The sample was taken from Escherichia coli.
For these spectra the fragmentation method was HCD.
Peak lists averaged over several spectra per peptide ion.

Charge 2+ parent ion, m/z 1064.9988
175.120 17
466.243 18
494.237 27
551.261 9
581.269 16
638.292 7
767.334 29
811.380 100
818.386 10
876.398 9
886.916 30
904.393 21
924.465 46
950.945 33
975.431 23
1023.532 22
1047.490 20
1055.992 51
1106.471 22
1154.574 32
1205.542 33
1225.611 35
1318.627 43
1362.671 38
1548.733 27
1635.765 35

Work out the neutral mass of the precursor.
The value is 2127.983 Da, the product of (m/z − 1.00728) and 2.

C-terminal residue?
R (arginine).

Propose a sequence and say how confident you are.
VEGAHSGEHAMVLPYGSTMR, 99%

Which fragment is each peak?
175.120: y_1, 466.243: a_5, 494.237: b_5, 551.261: y_5, 581.269: b_6, 638.292: b_7, 767.334: b_8, 811.380: y_7, 818.386: b_16^2, 876.398: a_9, 886.916: y_16^2, 904.393: b_9, 924.465: y_8, 950.945: y_18^2, 975.431: b_10, 1023.532: y_9, 1055.992: prec-18^2, 1106.471: b_11, 1154.574: y_10, 1205.542: b_12, 1225.611: y_11, 1318.627: b_13, 1362.671: y_12, 1548.733: y_14, 1635.765: b_16

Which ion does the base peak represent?
m/z 811.380 is labelled y_7, which refers to the last 7 residues (PYGSTMR), charge 1+.